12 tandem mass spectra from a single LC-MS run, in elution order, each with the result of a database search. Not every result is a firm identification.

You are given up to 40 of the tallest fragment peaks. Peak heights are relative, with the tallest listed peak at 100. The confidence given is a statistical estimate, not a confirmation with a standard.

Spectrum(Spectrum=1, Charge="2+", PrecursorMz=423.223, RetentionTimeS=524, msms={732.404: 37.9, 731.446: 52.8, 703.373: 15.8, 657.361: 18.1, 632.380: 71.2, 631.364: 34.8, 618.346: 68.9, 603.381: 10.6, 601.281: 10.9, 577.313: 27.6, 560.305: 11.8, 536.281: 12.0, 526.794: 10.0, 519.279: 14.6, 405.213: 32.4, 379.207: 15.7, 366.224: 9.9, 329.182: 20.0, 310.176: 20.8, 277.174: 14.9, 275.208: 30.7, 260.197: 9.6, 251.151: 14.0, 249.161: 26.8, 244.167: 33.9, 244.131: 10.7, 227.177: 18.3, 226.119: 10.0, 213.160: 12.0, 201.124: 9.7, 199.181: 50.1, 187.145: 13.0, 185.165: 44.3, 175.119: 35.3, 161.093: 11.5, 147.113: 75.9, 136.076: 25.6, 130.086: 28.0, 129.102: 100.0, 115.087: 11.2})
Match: TSPELGNK
Probability: 90%
Mods: none; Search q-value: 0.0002; Protein: Isovaleryl-CoA dehydrogenase (Celly_0535, F0RA41); Species: Cellulophaga lytica
What each peak is:
- 147.113: y1+ +K
- 560.305: y5+
- 657.361: y6+ +P
- 329.182: y6++
- 129.102: y1-H2O+
- 130.086: y1-NH3+
- 244.131: y2-NH3+
- 161.093: a2+

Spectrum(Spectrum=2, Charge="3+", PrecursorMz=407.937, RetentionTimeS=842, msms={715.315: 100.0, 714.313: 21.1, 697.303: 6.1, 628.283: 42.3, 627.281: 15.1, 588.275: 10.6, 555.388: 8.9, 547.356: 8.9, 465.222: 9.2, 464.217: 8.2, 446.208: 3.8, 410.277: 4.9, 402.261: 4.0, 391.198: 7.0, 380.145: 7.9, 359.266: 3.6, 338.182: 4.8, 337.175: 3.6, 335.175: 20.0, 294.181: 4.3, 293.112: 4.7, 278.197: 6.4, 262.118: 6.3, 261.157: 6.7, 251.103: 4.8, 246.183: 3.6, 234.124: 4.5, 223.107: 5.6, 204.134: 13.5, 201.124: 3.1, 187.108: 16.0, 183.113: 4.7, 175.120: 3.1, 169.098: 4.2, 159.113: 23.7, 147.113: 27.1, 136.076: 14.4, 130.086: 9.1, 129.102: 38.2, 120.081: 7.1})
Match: KPAIKEPVIVK
Probability: 99%
Mods: none; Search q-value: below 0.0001; Protein: N-acetylmuramoyl-L-alanine amidase (Celly_2602, F0R9S4); Species: Cellulophaga lytica
What each peak is:
- 147.113: y1+ +K
- 246.183: y2+ +V
- 359.266: y3+ +I
- 555.388: y5+ +PV
- 278.197: y5++
- 547.356: y10++
- 410.277: b4+
- 129.102: y1-H2O+
- 130.086: y1-NH3+
- 402.261: p-NH3+++

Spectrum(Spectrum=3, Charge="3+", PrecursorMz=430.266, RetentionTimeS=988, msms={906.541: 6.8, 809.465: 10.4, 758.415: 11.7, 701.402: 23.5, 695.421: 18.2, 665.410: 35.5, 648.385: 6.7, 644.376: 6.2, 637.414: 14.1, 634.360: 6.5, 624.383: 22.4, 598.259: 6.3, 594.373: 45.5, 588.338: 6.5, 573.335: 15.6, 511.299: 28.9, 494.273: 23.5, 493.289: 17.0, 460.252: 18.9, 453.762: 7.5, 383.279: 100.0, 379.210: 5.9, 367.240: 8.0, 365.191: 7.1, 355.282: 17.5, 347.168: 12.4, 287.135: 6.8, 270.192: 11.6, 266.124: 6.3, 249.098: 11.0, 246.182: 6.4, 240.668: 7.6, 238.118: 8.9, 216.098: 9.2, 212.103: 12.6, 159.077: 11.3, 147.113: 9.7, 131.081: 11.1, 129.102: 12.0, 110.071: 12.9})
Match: RLIPNAIQHVK
Probability: 99%
Mods: none; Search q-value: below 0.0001; Protein: Multifunctional fusion protein (secD, F0RGC4); Species: Cellulophaga lytica
What each peak is:
- 147.113: y1+ +K
- 246.182: y2+ +V
- 511.299: y4+ +QH
- 624.383: y5+ +I
- 695.421: y6+ +A
- 809.465: y7+ +N
- 453.762: y8++ +P
- 270.192: b2+ +RL
- 383.279: b3+ +I
- 240.668: b4++ +P
- 594.373: b5+ +N
- 665.410: b6+ +A
- 129.102: y1-H2O+
- 493.289: y4-H2O+
- 494.273: y4-NH3+
- 648.385: b6-NH3+
- 355.282: a3+
- 637.414: a6+
- 212.103: int(PN)
- 266.124: int(QH)
- 365.191: int(QHV)
- 379.210: int(IQH)
- 110.071: H immonium
Another precursor seems to contribute: TGGALLGDR (2+), giving b2+ 159.077, b3+ 216.098, b4+ 287.135, y3+ 347.168, y4+ 460.252, y5+ 573.335, y6+ 644.376, y8+ 758.415

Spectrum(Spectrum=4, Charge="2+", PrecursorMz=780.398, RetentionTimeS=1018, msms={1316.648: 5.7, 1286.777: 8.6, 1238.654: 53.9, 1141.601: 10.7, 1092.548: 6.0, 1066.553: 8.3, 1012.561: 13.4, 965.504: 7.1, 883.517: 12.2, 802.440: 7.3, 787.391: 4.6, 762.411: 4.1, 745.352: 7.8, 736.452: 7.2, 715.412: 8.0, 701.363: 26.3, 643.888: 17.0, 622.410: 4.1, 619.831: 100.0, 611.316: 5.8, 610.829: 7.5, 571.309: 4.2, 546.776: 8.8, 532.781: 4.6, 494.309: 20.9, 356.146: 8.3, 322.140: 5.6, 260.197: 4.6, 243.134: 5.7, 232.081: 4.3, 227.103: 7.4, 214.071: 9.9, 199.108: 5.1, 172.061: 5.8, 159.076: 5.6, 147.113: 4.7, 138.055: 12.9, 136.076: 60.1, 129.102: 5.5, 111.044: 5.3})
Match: SAYPEEFNKPHIK
Probability: 99%
Mods: none; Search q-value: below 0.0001; Protein: Lipoprotein (Celly_1573, F0R9R5); Species: Cellulophaga lytica
What each peak is:
- 147.113: y1+ +K
- 260.197: y2+ +I
- 494.309: y4+ +PH
- 622.410: y5+ +K
- 736.452: y6+ +N
- 883.517: y7+ +F
- 1012.561: y8+ +E
- 1141.601: y9+ +E
- 571.309: y9++
- 1238.654: y10+ +P
- 619.831: y10++
- 701.363: y11++ +Y
- 159.076: b2+ +SA
- 322.140: b3+ +Y
- 129.102: y1-H2O+
- 610.829: y10-H2O++
- 611.316: y10-NH3++
- 199.108: int(PE-CO)
- 227.103: int(PE)
- 356.146: int(PEE)
- 745.352: int(PEEFNK)
- 136.076: Y immonium

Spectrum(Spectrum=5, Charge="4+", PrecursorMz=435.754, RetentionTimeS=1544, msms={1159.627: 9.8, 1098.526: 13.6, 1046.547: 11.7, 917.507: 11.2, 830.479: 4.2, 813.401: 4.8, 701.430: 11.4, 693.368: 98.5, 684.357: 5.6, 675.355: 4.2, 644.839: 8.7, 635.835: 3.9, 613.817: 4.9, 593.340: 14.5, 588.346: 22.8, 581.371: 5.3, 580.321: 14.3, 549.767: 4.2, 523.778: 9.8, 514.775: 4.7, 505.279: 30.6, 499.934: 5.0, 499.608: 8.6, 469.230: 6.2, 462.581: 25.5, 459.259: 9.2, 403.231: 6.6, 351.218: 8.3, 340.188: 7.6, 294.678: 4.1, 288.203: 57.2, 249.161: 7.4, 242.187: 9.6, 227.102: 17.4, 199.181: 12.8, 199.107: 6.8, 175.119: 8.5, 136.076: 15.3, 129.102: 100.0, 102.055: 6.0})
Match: IIKPEIESELGKDIR
Probability: 99%
Mods: none; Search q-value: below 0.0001; Protein: Aspartate kinase (Celly_1737, F0RBD9); Species: Cellulophaga lytica
What each peak is:
- 175.119: y1+ +R
- 288.203: y2+ +I
- 403.231: y3+ +D
- 588.346: y5+ +GK
- 294.678: y5++
- 701.430: y6+ +L
- 351.218: y6++
- 830.479: y7+ +E
- 917.507: y8+ +S
- 459.259: y8++
- 1046.547: y9+ +E
- 523.778: y9++
- 1159.627: y10+ +I
- 580.321: y10++
- 644.839: y11++ +E
- 693.368: y12++ +P
- 462.581: y12+++
- 505.279: y13+++ +K
- 581.371: b5+
- 514.775: y9-H2O++
- 635.835: y11-H2O++
- 684.357: y12-H2O++
- 199.181: a2+
- 199.107: int(PE-CO)
- 227.102: int(PE)
- 242.187: int(IK)
- 340.188: int(PEI)
- 469.230: int(PEIE)
- 102.055: E immonium

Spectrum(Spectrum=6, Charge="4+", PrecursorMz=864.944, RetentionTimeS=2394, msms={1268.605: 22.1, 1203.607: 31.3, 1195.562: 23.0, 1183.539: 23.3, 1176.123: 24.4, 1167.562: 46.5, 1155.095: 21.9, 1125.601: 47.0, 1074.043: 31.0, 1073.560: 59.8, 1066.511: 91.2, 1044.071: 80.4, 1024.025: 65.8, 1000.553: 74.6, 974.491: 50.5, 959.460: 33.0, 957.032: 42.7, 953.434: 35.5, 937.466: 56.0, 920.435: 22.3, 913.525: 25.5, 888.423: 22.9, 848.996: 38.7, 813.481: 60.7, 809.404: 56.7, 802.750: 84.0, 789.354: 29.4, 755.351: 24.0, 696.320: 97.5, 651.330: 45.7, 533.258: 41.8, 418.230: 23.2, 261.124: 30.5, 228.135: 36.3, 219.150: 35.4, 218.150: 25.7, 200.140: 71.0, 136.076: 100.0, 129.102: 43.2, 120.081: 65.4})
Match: VFADNGANVAFTYSSSEAPALELEKELTAKGVK
Probability: 90%
Mods: none; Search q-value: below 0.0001; Protein: 3-oxoacyl-[acyl-carrier-protein] reductase (Celly_2962, F0RCP7); Species: Cellulophaga lytica
What each peak is:
- 813.481: y15++
- 848.996: y16++ +A
- 913.525: y17++ +E
- 957.032: y18++ +S
- 1000.553: y19++ +S
- 1044.071: y20++ +S
- 1125.601: y21++ +Y
- 1176.123: y22++ +T
- 789.354: b8+
- 888.423: b9+ +V
- 959.460: b10+ +A
- 129.102: y1-H2O+
- 219.150: a2+
- 120.081: F immonium
- 136.076: Y immonium
Another precursor seems to contribute: NLYDKGDFIEETTEQLYDAEAK (3+), giving y2+ 218.150, b2+ 228.135, y4+ 418.230, y5+ 533.258, y6+ 696.320, y7+ 809.404, y8+ 937.466, b8+ 953.434, y9+ 1066.511, y10+ 1167.562, b10+ 1195.562, y11+ 1268.605

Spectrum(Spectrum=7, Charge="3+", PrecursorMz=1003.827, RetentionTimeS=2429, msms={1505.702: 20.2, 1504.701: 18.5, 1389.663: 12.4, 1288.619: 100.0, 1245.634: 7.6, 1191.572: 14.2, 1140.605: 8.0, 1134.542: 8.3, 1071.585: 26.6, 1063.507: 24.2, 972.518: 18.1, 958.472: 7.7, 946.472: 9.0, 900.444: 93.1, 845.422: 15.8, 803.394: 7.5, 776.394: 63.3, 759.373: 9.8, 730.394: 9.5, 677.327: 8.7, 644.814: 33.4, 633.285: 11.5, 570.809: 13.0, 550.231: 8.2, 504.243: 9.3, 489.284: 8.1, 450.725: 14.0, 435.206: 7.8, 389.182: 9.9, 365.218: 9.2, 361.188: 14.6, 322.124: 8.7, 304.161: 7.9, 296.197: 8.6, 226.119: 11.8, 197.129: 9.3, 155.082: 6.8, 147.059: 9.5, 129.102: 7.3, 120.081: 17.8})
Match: SAEKFNVPVVC[+71.0371]FIDTPGAYPGIEAEER
Probability: 90%
Protein: Acetyl-coenzyme A carboxylase carboxyl transferase subunit alpha (accA, F0RH11); Species: Cellulophaga lytica
What each peak is:
- 304.161: y2+ +ER
- 504.243: y4+ +AE
- 633.285: y5+ +E
- 803.394: y7+ +GI
- 900.444: y8+ +P
- 450.725: y8++
- 1063.507: y9+ +Y
- 1134.542: y10+ +A
- 1191.572: y11+ +G
- 1288.619: y12+ +P
- 644.814: y12++
- 1389.663: y13+ +T
- 1504.701: y14+ +D
- 677.327: b6+
- 776.394: b7+ +V
- 972.518: b9+ +PV
- 1071.585: b10+ +V
- 1245.634: b11+ +C[+71.0371]
- 759.373: b7-NH3+
- 155.082: int(PG)
- 197.129: int(VP)
- 226.119: int(PGA)
- 296.197: int(VPV)
- 322.124: int(C[+71.0371]F)
- 361.188: int(FNV)
- 389.182: int(PGAY)
- 435.206: int(C[+71.0371]FI)
- 489.284: int(KFNV)
- 550.231: int(C[+71.0371]FID)
- 730.394: int(PVVC[+71.0371]FI)
- 120.081: F immonium
- 1505.702: y14+ M+1

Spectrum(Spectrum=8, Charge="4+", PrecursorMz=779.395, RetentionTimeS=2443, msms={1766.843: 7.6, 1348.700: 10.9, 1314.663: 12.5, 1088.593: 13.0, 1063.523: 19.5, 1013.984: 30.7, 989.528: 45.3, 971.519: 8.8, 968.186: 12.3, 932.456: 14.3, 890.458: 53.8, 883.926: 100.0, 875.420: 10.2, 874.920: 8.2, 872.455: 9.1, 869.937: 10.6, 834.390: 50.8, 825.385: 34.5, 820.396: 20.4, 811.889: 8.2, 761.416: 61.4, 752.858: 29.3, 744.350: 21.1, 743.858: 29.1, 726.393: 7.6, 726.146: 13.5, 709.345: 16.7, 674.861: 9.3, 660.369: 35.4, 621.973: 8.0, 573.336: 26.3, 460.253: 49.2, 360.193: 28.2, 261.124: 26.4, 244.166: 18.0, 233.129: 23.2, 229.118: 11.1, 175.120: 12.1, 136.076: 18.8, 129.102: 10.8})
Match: KLQYFDHEINESYVPYVVETSIGLDR
Probability: 99%
Mods: none; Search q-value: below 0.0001; Protein: Glycine--tRNA ligase (glyQS, F0RFH7); Species: Cellulophaga lytica
What each peak is:
- 175.120: y1+ +R
- 460.253: y4+ +GLD
- 573.336: y5+ +I
- 660.369: y6+ +S
- 761.416: y7+ +T
- 890.458: y8+ +E
- 989.528: y9+ +V
- 1088.593: y10+ +V
- 674.861: y12++ +PY
- 932.456: b7+
- 709.345: b11++
- 752.858: b12++ +S
- 834.390: b13++ +Y
- 1766.843: b14+ +V
- 883.926: b14++
- 621.973: b15+++ +P
- 1013.984: b16++ +Y
- 1063.523: b17++ +V
- 872.455: y8-H2O+
- 971.519: y9-H2O+
- 743.858: b12-H2O++
- 744.350: b12-NH3++
- 825.385: b13-H2O++
- 874.920: b14-H2O++
- 229.118: int(VE)
- 233.129: int(PY-CO)
- 261.124: int(PY)
- 360.193: int(YVP)
- 136.076: Y immonium
- 875.420: b14-H2O++ M+1

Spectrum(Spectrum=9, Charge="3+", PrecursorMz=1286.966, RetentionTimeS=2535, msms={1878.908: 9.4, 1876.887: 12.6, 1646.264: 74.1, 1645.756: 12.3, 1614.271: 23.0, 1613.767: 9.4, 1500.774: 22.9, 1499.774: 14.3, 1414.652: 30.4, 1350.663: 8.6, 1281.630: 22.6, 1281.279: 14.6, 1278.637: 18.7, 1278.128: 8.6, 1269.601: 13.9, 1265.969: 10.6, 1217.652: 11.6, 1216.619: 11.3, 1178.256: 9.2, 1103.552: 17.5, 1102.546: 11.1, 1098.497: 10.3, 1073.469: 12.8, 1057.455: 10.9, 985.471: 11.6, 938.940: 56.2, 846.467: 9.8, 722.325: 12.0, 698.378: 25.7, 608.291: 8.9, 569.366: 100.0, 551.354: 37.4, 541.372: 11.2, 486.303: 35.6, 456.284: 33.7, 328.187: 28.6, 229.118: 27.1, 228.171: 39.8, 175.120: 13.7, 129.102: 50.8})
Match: EVVKIPGIVLENM[Oxidation]DTNVDPKQDFYNYVNGSWMK
Probability: 90%
Mods: oxidation on M13; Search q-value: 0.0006; Protein: Endothelin-converting enzyme 1 (Celly_1578, F0RA58); Species: Cellulophaga lytica
What each peak is:
- 608.291: y5+
- 722.325: y6+ +N
- 1098.497: y9+ +NYV
- 1876.887: y15+
- 938.940: y15++
- 1645.756: y28++
- 229.118: b2+ +EV
- 328.187: b3+ +V
- 456.284: b4+ +K
- 569.366: b5+ +I
- 129.102: y1-H2O+
- 1613.767: y28-CH4SO++
- 551.354: b5-H2O+
- 541.372: a5+
- 1281.279: p-NH3+++
- 1614.271: y28-CH4SO++ M+1

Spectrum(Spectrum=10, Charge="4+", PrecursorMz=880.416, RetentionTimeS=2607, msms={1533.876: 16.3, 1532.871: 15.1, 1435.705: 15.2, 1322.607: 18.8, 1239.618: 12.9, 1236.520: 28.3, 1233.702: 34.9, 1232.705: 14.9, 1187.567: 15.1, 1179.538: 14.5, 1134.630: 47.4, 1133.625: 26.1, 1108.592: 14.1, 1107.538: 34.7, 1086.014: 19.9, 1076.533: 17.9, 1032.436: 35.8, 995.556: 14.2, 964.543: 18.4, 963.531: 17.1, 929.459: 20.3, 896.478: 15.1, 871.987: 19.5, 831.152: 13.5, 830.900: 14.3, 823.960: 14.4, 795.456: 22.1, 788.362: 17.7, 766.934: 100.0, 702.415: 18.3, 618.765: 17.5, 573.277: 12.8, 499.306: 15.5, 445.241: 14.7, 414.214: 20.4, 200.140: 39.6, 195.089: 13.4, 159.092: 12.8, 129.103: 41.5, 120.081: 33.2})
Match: RGSGGTGSQEDFGITTQYIQLDMFSADMAHLGK
Probability: 60%
What each peak is:
- 929.459: y9+
- 1076.533: y10+ +F
- 1322.607: y12+ +DM
- 573.277: b7+
- 788.362: b9+ +SQ
- 1032.436: b11+ +ED
- 1236.520: b13+ +FG
- 618.765: b13++
- 129.103: y1-H2O+
- 120.081: F immonium

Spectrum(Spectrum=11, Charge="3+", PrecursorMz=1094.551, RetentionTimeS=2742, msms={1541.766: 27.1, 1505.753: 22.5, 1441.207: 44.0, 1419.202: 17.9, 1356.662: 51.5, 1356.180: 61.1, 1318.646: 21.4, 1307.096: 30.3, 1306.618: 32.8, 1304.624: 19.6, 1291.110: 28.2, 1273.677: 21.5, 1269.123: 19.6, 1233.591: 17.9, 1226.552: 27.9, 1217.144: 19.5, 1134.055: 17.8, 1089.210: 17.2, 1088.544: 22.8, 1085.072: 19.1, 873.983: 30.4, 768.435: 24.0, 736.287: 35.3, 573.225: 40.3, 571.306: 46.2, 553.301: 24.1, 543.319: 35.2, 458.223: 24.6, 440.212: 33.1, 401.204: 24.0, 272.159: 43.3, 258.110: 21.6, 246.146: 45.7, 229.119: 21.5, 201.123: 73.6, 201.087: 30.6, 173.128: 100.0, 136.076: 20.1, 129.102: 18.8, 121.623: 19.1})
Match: SLAEGIVTEDLSEGGKAYKTSEVGDWLAENI
Probability: 90%
Mods: none; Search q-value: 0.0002; Protein: 3-isopropylmalate dehydrogenase (leuB, F0RAZ6); Species: Cellulophaga lytica
What each peak is:
- 246.146: y2+ +NI
- 1134.055: y21++
- 1306.618: y24++ +TED
- 1356.180: y25++ +V
- 1441.207: y27++ +GI
- 1505.753: y28++ +E
- 201.123: b2+ +SL
- 272.159: b3+ +A
- 401.204: b4+ +E
- 458.223: b5+ +G
- 571.306: b6+ +I
- 1269.123: b25++
- 229.119: y2-NH3+
- 440.212: b5-H2O+
- 553.301: b6-H2O+
- 173.128: a2+
- 1088.544: p-H2O+++
- 201.087: int(AE)
- 258.110: int(AEG)
- 136.076: Y immonium

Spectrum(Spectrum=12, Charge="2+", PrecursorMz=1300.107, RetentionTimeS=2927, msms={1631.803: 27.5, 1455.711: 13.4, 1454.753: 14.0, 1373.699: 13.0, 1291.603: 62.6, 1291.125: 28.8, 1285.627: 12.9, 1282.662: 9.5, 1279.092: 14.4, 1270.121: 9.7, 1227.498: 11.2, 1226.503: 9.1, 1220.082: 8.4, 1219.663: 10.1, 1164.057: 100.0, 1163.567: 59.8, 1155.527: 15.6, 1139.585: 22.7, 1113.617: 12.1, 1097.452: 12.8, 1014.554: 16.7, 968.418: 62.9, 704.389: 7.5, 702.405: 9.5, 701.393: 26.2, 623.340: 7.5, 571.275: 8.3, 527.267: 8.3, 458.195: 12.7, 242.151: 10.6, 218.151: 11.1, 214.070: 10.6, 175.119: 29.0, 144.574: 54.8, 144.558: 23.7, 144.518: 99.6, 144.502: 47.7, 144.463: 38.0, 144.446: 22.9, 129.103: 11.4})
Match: SGEPYRYDEEMEVIAEIINGER
Probability: 90%
Mods: none; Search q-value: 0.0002; Protein: Amidohydrolase (Celly_0272, F0RH69); Species: Cellulophaga lytica
What each peak is:
- 175.119: y1+ +R
- 701.393: y6+
- 1014.554: y9+ +IAE
- 1113.617: y10+ +V
- 1373.699: y12+ +ME
- 1631.803: y14+ +EE
- 1163.567: y19++
- 968.418: b8+
- 1097.452: b9+ +E
- 1226.503: b10+ +E
- 458.195: y4-NH3+
- 571.275: y5-NH3+
- 1291.603: p-NH3++
- 1227.498: b10+ M+1

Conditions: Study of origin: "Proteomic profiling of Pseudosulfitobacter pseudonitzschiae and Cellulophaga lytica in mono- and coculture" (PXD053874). Organisms in this study: Cellulophaga lytica and Pseudosulfitobacter pseudonitzschiae. Sample details: material: cells from agar colonies; medium: RMAR agar (1.2% agar). The peptides result from digestion with trypsin. Fragmentation was carried out by HCD, with Orbitrap Exploris 480 as the instrument.